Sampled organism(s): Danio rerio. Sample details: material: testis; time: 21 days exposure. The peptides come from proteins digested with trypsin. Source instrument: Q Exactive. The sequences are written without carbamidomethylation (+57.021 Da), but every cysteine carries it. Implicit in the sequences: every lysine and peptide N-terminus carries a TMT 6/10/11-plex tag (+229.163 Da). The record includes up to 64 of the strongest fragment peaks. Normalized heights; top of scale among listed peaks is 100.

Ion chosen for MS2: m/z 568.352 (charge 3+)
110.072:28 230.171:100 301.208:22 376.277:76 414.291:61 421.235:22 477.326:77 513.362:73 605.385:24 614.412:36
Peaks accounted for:
376.277 y1 +K
477.326 y2 +T
605.385 y3 +Q
301.208 b1 +A
414.291 b2 +L
513.362 b3 +V
614.412 b4 +T
230.171 tag ion
Best match: ALVTNGTLVQTK
Probability: 99%
Mods: only the fixed ones
Monoisotopic mass: 1702.0395 Da
Explained intensity: 90%
Bond coverage: 7 of 11
Precursor neutral mass: 1702.034 Da
Order not fixed by the main ion series: N5-V9